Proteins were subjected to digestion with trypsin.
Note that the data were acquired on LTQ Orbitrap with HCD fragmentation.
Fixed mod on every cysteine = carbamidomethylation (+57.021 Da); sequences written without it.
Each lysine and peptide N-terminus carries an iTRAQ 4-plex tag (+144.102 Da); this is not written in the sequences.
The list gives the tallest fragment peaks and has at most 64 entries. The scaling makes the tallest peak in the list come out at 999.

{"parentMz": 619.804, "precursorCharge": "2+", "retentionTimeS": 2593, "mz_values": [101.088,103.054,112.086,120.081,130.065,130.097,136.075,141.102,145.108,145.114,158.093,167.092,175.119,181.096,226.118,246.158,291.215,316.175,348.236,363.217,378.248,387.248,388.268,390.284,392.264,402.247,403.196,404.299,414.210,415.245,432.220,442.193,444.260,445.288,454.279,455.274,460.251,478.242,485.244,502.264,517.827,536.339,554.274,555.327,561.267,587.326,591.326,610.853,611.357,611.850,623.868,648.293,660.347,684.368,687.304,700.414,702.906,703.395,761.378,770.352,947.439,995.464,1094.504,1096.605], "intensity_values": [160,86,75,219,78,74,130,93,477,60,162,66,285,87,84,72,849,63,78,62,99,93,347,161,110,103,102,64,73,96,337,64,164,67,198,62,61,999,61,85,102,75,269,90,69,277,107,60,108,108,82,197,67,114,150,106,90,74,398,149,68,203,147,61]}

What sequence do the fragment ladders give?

A precursor at m/z 619.804 with charge 2+ means a neutral mass of 1237.593 Da.

Here is the y series, read from the C-terminus and starting from water plus a proton (19.018):
y1 175.119: +156.101 = R
y? 432.220: +257.101 = a gap consistent with A + W, or C(+57.02) + P, or E + Q
y? 561.267: +129.047 = E
y? 648.293: +87.026 = S
y? 761.378: +113.085 = L/I
y? 947.439: +186.061 = a gap consistent with W, or A + D, or E + G
Going from the last y ion to the whole peptide (MH+): 291.16 = F with the terminal +144.10

b-ion series, N-terminus onward, starting at 1.007 (a proton):
b2 363.217: +362.210 = a gap consistent with A + F, after taking off the terminal +144.10
b3 478.242: +115.025 = D
b4 591.326: +113.084 = L/I

Joining the ladders at b 363.217 and y 947.439: 71.05 = A

What the steps support is FADLSE{257.101}R; they leave the rest open. I and L are not distinguished.

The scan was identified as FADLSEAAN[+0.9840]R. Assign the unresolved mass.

- AAN[+0.9840]: calculated 257.101, observed 257.101
Whole peptide: calculated 1237.606 Da, measured 1237.593.

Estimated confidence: 95%
Interpreted peaks: b3 = 478.242, cleaved tag = 145.108, y7 = 761.378, y4 = 432.220, y1 = 175.119, imm. F = 120.081, y6 = 648.293, y1-NH3 = 158.093, b4 = 591.326, imm. R-NH3 = 112.086, y4-H2O = 414.210, y5 = 561.267, y9 = 947.439, b5-H2O = 660.347, b2 = 363.217